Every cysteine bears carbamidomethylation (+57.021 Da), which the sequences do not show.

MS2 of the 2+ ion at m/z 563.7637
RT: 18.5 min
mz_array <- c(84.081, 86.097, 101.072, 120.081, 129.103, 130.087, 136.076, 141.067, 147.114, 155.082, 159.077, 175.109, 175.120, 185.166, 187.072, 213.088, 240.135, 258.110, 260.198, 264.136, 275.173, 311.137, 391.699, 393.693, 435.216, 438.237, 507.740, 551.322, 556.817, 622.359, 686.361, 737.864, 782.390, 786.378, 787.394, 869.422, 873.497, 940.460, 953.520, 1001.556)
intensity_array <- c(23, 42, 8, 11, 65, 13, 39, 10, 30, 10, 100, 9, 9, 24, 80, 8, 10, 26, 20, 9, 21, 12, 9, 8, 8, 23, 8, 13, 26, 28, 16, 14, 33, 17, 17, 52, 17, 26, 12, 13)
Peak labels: immonium K-NH3 at 84.081 | immonium L/I at 86.097 | y1-H2O at 129.103 | y1-NH3 at 130.087 | immonium Y at 136.076 | y1 at 147.114 | a2 at 159.077 | b2 at 187.072 | b3 at 258.110 | y3 at 275.173 | y7 2+ at 391.699 | y8 2+ at 435.216 | y4 at 438.237 | y5 at 551.322 | y6 at 622.359 | y7 at 782.390 | y8 at 869.422 | y9 at 940.460
Proposed peptides:
1) DAASCALYGAK [99%]
Mods: only the fixed ones | Monoisotopic mass: 1125.5125 Da | Error: +0.3 ppm | Intensity explained: 69% | Cleavages seen: 8 of 10 | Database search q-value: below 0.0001 | Observed mass: 1125.513 Da | Residues whose order the peaks leave open: D1-A2, G9-A10

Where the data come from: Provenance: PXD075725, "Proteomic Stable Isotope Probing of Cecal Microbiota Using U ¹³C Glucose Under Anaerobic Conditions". The sample: organism: mouse cecal microbiota; treatment: 100% U-13C glucose labelling; medium: deoxygenated M9 medium with 0.3 g/L sodium thioglycolate; setting: anaerobic incubation. Proteins were cut into peptides with trypsin. Which instrument and fragmentation? Orbitrap Fusion Lumos and HCD.